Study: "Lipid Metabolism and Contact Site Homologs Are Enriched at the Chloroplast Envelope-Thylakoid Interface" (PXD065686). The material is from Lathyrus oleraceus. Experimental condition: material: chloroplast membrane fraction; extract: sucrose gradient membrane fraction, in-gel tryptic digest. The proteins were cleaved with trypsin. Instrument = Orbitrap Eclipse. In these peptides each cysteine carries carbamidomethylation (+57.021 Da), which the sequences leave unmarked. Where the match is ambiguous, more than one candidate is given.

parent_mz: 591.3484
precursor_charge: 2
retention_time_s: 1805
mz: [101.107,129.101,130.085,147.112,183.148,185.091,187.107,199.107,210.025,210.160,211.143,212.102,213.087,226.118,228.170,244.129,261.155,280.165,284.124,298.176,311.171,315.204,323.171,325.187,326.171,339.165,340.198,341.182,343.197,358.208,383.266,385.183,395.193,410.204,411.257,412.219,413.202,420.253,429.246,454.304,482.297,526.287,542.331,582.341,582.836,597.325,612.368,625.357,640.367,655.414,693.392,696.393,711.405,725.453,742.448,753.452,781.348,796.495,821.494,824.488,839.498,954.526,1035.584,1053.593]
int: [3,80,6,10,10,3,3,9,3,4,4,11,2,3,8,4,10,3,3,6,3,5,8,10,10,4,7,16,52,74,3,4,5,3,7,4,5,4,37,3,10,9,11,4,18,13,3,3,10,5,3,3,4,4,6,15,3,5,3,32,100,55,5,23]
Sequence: KVDPSLIAPNK
Confidence in the match: firm, 99%
Monoisotopic mass: 1180.6816 Da | Explained intensity: 87% | Backbone bonds with an ion: 10 of 10 | Order taken from the database: none
Fragment annotation: 101.107 is a1; 129.101 is y1-H2O; 130.085 is y1-NH3; 147.112 is y1; 185.091 is internal PS; 210.160 is b2-H2O; 211.143 is b2-NH3; 212.102 is internal PN; 213.087 is internal DP; 228.170 is b2; 244.129 is y2-NH3; 261.155 is y2; 280.165 is internal PSL-H2O; 298.176 is internal PSL; 315.204 is a3; 325.187 is b3-H2O; 326.171 is b3-NH3; 340.198 is y3-H2O; 341.182 is y3-NH3; 343.197 is b3; 358.208 is y3; 411.257 is internal PSLI; 412.219 is y4-NH3; 413.202 is internal DPSL; 420.253 is y8²⁺; 429.246 is y4; 482.297 is internal PSLIA; 542.331 is y5; 582.341 is parent-H2O²⁺; 582.836 is parent-NH3²⁺; 612.368 is a6; 640.367 is b6; 655.414 is y6; 725.453 is a7; 742.448 is y7; 753.452 is b7; 796.495 is a8; 821.494 is y8-H2O; 824.488 is b8; 839.498 is y8; 954.526 is y9; 1035.584 is b10; 1053.593 is y10